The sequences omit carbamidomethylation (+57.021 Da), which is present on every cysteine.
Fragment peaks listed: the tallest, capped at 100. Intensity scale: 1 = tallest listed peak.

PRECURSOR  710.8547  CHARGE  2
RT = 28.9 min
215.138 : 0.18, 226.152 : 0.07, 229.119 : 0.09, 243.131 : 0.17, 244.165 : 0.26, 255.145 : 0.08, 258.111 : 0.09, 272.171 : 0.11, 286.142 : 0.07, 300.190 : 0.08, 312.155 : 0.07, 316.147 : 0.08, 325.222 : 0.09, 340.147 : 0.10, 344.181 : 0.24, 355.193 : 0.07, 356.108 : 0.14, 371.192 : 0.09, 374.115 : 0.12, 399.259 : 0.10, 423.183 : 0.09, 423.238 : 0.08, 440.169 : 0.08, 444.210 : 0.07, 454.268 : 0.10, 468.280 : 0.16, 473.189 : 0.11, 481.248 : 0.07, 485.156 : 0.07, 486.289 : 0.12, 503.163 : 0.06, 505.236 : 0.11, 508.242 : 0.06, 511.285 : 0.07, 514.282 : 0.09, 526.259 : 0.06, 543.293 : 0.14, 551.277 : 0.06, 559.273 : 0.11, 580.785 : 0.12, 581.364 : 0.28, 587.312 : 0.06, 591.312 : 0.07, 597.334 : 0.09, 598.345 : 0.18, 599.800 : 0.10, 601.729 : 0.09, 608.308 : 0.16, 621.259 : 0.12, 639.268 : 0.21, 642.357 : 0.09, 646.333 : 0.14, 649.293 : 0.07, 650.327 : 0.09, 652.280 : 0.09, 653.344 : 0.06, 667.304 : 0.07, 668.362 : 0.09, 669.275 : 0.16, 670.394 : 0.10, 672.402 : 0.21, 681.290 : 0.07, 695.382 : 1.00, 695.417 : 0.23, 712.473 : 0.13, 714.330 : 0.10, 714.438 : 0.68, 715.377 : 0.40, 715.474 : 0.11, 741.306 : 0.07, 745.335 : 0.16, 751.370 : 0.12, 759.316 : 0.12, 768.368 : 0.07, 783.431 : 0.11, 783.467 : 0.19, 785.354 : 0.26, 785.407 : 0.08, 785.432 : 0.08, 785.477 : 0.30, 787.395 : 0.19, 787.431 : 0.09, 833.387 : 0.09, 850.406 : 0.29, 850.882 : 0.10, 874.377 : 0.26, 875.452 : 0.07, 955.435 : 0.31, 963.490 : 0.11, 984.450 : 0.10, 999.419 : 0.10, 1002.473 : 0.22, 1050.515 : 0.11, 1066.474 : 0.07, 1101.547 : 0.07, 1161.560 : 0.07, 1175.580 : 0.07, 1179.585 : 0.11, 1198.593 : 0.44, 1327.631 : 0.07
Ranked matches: {"LEQSLNQGEGFAK": "good"}
Calculated mass: 1419.6994 Da; Mass error: -3.2 ppm; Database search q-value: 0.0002
Annotation:
a2+ 215.138
b2+ 243.131
b3+ 371.192
y5+ 551.277
y11-H2O++ 580.785
y6+ 608.308
y8-NH3+ 833.387
y8+ 850.406
y9+ 963.490
y10+ 1050.515
y11-NH3+ 1161.560

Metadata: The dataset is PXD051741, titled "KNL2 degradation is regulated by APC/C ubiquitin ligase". Derived from Arabidopsis thaliana. Recorded for this sample: extract: IgG bead affinity purification, in-gel tryptic digest. The peptides result from digestion with trypsin. Acquisition was done on maXis.